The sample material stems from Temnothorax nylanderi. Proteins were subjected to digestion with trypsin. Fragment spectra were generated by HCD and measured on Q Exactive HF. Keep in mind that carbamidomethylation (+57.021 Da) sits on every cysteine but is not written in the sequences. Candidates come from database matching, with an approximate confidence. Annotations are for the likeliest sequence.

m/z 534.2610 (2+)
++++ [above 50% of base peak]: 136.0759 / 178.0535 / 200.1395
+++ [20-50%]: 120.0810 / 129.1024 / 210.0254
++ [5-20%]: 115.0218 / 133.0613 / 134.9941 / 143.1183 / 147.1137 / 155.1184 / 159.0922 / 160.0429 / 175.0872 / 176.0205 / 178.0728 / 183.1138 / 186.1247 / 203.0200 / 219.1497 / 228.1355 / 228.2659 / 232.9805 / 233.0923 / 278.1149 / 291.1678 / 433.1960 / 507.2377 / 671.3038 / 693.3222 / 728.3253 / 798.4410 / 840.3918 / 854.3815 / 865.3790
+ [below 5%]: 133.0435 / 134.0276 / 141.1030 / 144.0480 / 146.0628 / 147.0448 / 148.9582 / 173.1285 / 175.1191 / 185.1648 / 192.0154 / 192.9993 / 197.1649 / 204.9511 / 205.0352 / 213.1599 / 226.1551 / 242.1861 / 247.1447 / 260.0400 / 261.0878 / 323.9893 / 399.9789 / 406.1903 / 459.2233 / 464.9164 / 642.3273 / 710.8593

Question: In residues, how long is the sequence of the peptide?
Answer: It has 9 residues.

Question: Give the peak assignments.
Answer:
y1 +K: 147.1137
y3 +SG: 291.1678
y4 +D: 406.1903
y5 +T: 507.2377
y6 +W: 693.3222
y7 +F: 840.3918
b2 +NI: 228.1355
y1-H2O: 129.1024
y2-H2O: 186.1247
a2: 200.1395
immonium F: 120.0810
immonium W: 159.0922

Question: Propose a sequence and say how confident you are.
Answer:
  NIFWTDSGK (99%)

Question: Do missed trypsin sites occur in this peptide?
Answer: No, none.

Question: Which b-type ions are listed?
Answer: b2.

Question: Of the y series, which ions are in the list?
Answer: y1, y3, y4, y5, y6 and y7.

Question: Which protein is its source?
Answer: Nidogen-2 isoform X1 (LOC112467010, A0A6J1REG2, Temnothorax curvispinosus), residues 1150 to 1158 (other genes whose proteins hold it: 1).